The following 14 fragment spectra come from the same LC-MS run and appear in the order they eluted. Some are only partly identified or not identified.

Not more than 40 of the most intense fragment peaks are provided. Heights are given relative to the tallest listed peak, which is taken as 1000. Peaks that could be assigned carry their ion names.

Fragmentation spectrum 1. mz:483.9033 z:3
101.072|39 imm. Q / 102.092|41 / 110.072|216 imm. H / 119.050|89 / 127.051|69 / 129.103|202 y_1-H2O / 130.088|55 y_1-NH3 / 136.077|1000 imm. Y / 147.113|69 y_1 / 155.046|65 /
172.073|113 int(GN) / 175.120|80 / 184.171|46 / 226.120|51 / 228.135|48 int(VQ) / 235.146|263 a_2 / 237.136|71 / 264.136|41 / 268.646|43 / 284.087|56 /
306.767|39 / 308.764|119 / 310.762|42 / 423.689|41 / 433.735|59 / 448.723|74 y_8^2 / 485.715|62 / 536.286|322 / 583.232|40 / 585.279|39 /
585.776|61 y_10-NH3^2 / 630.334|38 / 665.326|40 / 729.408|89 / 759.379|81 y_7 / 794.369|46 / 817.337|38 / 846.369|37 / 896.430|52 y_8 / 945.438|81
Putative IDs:
  YVQYHGNVNNNK	90%

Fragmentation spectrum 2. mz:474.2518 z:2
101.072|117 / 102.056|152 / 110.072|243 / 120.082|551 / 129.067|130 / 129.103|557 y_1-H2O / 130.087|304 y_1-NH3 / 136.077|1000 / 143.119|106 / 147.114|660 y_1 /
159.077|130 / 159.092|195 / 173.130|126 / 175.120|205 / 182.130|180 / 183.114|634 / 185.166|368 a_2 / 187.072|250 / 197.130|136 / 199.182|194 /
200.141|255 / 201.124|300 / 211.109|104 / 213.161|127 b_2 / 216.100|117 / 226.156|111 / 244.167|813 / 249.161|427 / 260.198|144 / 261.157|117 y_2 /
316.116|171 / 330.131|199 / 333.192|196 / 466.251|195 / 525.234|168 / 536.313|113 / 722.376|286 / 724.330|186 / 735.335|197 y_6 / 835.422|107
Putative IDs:
  VLLDDMNK	90%

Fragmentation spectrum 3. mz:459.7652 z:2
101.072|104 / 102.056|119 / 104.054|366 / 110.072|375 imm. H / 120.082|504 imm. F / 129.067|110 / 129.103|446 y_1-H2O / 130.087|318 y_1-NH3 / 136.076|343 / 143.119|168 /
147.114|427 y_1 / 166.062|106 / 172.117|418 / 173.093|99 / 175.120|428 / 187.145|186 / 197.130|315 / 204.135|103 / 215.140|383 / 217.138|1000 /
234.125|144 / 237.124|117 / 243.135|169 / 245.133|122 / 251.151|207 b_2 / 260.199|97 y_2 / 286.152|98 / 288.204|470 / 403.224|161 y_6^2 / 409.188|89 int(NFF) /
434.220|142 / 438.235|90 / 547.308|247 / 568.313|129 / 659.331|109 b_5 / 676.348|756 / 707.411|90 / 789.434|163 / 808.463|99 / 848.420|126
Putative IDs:
  LHNFFIK	99%
Further peaks fit a co-eluting peptide: MIEIMQR (2+, m/z 460.74): y_1 175.120, b_2 245.133, y_3 434.220, y_4 547.308, y_5 676.348, y_6 789.434

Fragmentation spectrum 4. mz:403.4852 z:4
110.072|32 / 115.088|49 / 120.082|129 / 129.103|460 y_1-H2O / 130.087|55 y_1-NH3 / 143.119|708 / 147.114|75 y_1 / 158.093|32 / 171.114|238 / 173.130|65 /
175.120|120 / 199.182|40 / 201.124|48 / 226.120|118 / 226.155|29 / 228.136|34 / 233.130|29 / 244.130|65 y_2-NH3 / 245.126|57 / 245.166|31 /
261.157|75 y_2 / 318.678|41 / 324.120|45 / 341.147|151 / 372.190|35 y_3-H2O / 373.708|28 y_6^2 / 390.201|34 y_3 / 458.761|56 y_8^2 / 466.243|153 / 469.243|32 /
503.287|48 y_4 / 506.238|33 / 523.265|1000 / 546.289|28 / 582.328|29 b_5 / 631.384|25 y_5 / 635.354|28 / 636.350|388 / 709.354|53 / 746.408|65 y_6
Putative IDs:
  LKPQDLGIDKIENK	90%

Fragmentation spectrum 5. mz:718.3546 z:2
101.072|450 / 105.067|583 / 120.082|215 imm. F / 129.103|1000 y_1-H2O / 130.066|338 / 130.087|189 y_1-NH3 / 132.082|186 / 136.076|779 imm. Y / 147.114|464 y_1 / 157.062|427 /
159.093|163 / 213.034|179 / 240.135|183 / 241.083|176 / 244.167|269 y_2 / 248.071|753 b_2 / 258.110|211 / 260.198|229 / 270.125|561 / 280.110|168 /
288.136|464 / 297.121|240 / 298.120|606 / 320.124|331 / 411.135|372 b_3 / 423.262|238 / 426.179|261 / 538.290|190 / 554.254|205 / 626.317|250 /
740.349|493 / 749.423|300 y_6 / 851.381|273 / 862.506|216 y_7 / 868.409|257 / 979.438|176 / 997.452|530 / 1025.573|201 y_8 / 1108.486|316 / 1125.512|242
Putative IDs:
  SC(cam)YYIFTEKPK	99%

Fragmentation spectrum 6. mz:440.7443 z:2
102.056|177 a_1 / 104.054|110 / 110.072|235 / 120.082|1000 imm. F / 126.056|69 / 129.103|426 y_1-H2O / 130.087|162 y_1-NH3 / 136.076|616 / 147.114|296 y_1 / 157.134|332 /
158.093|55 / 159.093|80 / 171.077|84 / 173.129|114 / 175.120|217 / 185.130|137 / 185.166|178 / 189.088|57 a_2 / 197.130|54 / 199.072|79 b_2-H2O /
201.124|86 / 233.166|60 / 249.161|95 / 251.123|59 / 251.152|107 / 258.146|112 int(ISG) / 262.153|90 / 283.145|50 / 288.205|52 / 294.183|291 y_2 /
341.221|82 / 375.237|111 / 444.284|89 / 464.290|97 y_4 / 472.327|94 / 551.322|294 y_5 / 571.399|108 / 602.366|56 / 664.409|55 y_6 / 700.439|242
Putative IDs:
  ESISGIFK	99%

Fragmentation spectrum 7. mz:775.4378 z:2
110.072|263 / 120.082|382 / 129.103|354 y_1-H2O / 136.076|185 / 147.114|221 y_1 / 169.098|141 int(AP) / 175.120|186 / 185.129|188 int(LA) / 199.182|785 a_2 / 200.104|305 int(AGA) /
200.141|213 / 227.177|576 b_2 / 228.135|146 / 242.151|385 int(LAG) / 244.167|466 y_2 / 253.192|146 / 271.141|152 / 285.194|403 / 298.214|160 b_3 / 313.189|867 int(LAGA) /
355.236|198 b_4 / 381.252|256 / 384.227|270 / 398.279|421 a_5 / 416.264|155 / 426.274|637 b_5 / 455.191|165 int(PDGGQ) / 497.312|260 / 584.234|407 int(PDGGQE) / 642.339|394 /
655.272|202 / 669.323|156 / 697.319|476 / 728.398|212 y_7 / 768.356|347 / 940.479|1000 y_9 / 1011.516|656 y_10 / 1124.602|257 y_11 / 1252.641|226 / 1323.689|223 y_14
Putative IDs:
  LLAGAIAPDGGQEIPK	99%

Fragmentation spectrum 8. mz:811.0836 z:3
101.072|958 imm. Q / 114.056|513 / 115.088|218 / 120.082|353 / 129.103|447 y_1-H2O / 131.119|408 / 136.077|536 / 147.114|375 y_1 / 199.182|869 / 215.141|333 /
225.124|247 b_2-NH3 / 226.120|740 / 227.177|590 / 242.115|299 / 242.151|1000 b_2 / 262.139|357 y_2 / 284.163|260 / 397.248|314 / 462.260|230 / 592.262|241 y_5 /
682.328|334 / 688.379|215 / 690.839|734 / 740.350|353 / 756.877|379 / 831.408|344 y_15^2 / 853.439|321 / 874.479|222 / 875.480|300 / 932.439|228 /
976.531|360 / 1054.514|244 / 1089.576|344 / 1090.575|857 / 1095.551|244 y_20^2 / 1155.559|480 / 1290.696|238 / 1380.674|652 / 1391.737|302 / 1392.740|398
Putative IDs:
  IQLTLNSPTEDGKIESISENDK	60%

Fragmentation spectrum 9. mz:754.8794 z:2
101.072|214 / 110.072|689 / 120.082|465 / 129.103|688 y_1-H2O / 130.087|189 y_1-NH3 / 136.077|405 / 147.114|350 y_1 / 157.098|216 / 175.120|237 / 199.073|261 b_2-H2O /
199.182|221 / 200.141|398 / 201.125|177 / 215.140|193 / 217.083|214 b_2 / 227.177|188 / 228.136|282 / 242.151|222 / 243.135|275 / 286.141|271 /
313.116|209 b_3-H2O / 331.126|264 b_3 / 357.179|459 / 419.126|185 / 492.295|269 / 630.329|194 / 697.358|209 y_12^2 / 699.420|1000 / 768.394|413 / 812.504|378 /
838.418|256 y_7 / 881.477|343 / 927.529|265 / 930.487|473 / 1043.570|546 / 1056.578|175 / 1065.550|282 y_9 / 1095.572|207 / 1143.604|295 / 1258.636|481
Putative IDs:
  DTNINLMTNTMIK	99%

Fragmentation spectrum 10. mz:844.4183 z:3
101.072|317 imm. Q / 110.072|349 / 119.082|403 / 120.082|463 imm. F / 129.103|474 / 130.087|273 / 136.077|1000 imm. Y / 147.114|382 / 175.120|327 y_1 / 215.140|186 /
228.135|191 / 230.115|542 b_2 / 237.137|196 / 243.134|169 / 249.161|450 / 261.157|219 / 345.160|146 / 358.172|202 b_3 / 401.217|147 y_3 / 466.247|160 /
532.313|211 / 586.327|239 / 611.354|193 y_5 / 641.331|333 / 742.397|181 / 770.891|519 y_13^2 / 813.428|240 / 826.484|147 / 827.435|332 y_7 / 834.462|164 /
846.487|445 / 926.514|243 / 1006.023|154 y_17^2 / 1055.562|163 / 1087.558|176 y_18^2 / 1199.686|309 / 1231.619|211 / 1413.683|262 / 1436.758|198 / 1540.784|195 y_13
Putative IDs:
  TQQYLEDLPPKFEDSEPIPER	90%
Further peaks fit a co-eluting peptide: YIDNEELAYIYQR (2+, m/z 845.41): y_3 466.247, y_5 742.397, y_6 813.428, y_7 926.514, y_8 1055.562, y_11 1413.683

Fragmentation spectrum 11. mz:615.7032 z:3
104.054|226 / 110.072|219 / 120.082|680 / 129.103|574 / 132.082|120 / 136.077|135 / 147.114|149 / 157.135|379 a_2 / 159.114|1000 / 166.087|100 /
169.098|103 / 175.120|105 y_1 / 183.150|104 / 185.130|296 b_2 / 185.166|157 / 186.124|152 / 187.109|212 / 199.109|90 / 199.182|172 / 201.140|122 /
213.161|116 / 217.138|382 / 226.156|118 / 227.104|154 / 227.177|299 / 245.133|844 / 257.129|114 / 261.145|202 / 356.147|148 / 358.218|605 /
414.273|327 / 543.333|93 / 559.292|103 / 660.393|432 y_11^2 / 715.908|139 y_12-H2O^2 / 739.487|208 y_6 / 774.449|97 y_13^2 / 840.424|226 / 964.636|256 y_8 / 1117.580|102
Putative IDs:
  ALIVEPEEPKPIQILR	90%

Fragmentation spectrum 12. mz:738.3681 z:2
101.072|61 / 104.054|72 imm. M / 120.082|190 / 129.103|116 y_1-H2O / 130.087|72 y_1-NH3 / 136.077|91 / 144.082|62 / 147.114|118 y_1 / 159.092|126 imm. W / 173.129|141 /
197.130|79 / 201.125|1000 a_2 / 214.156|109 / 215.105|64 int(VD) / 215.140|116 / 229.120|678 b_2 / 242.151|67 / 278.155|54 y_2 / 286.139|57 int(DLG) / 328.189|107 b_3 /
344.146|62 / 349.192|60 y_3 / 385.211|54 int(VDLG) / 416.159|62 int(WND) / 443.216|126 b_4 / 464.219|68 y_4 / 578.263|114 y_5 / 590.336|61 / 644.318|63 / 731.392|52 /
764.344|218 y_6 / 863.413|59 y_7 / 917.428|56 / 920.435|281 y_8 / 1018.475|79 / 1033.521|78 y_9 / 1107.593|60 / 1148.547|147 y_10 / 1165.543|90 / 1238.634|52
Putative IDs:
  DLVDLGVWNDAMK	99%

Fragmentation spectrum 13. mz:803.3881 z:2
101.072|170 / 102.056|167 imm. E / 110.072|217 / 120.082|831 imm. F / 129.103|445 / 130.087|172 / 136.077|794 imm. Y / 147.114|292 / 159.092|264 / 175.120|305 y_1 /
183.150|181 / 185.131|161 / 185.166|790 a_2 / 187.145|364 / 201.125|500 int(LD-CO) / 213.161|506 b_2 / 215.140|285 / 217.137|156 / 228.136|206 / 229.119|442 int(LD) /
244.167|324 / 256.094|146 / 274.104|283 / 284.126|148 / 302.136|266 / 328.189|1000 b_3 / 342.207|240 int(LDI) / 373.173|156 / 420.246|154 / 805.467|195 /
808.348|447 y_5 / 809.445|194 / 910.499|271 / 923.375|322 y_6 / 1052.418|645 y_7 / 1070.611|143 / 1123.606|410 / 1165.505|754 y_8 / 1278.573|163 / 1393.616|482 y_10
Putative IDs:
  VLDILEDYC(cam)YFR	99%

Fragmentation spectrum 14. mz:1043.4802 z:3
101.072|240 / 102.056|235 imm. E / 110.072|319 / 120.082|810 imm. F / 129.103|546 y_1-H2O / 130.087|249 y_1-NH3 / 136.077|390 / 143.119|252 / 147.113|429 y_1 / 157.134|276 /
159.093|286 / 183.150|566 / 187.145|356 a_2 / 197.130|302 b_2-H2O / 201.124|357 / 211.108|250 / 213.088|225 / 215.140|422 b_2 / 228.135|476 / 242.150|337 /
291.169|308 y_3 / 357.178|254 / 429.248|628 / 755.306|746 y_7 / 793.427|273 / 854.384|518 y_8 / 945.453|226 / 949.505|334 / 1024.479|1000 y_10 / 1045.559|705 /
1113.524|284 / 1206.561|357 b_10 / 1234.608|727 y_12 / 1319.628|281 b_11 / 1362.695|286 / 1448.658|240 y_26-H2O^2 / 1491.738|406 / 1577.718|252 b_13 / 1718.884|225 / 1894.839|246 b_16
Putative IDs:
  LTEDDITRFDLEEDDSPIGLVMDSMGSK	90%

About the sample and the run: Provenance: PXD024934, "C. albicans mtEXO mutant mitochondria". Source organism: Candida albicans. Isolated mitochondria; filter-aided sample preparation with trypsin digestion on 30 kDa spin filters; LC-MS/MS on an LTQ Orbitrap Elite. Sample conditions: material: isolated mitochondria; extract: FASP trypsin digest. The peptides result from digestion with trypsin. Note that the data were acquired on LTQ Orbitrap Elite with HCD fragmentation.